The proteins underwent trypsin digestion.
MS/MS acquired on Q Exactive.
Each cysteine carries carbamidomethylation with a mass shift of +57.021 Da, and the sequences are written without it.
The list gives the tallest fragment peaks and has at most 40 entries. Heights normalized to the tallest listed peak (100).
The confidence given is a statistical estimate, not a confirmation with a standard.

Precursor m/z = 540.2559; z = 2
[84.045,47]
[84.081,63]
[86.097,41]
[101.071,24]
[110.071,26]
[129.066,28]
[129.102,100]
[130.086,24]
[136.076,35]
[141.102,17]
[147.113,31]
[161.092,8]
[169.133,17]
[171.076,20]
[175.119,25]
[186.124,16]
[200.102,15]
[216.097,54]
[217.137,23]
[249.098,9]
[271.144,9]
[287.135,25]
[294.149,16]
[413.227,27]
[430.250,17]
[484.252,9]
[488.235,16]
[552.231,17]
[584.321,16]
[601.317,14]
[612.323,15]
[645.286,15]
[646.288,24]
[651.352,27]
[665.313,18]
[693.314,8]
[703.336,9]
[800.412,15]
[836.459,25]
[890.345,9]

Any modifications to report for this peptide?
Yes. To be listed: oxidation on M8.

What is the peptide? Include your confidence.
1. TNAQIEEM(+15.99)K	secure

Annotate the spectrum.
84.045 (E-H2O immonium), 84.081 (K-NH3 immonium), 86.097 (L/I immonium), 101.071 (Q immonium), 129.102 (y1-H2O), 130.086 (y1-NH3), 147.113 (y1), 216.097 (b2), 287.135 (b3), 294.149 (y2), 488.235 (y4-CH4SO), 552.231 (y4), 601.317 (y5-CH4SO), 665.313 (y5), 800.412 (y7-CH4SO)

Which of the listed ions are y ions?
y1, y2, y4 and y5.

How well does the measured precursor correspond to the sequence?
Calculated m/z: 540.2555; error: +0.7 ppm.